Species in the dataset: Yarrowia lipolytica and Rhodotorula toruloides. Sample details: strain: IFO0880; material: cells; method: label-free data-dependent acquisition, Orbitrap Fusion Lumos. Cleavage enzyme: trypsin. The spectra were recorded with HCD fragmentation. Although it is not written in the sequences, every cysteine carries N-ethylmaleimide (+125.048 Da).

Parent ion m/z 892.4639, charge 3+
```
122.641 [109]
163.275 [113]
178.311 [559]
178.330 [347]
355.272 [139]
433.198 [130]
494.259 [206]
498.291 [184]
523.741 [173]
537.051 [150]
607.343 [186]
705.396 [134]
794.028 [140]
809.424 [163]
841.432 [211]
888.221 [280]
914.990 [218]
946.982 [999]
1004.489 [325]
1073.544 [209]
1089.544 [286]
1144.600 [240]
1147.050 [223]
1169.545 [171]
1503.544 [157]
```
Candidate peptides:
1. LGVLDGIDPNPNNIVAAGVLHM(ox)SSAGK, probability 90%
Error: -1.9 ppm
Matched intensity: 44%
Backbone bonds with an ion: 7 of 26
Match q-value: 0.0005
Precursor neutral mass: 2674.370 Da
Stretches of unproven order: L1-L4, G6-I7, P9-N10, P11-V15, A17-K27
Interpreted peaks:
  498.29 b5
  841.43 y17++
  946.98 y19++
  1004.49 y20++
  1073.54 y11
  1089.54 y22++
  1144.60 y12
  1147.05 y23++